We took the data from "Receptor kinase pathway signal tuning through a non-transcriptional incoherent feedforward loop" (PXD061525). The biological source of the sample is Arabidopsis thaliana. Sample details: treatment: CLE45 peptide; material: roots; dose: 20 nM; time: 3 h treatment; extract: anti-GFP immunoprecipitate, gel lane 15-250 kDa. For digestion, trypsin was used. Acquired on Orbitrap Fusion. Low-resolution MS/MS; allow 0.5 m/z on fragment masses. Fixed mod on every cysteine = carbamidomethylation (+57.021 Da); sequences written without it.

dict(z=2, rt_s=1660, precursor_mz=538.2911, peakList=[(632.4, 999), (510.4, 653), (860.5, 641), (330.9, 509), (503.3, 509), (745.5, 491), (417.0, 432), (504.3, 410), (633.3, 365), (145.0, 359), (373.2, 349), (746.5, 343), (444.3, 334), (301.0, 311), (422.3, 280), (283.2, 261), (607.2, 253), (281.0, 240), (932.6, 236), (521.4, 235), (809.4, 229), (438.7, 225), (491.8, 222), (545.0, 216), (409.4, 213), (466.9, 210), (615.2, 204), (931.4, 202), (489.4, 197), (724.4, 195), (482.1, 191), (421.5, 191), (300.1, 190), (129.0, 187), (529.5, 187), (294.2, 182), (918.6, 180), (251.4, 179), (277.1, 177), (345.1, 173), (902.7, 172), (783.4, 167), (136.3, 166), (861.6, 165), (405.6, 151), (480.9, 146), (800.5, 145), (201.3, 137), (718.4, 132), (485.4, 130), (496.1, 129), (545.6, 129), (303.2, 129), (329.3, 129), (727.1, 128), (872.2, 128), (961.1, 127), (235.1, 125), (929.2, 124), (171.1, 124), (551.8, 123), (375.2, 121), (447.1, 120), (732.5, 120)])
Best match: SGADIETVRK
Confidence in the match: 0.99
PTMs: none; Calculated mass: 1074.5669 Da; Error: +0.7 ppm; Intensity explained: 35%; Backbone bonds with an ion: 6 of 9; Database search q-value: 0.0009; Residues whose order the peaks leave open: S1-G2, T7-V8, R9-K10
Labelled peaks:
ion	m/z
y2	303.2
y4	503.3
y5	632.4
y6	745.5
y6^2+	373.2
y7	860.5
y8	931.4
b2	145.0
b4	330.9
b5	444.3
y1-H2O	129.0
precursor-H2O^2+	529.5
y5 M+1	633.3
y7 M+1	861.6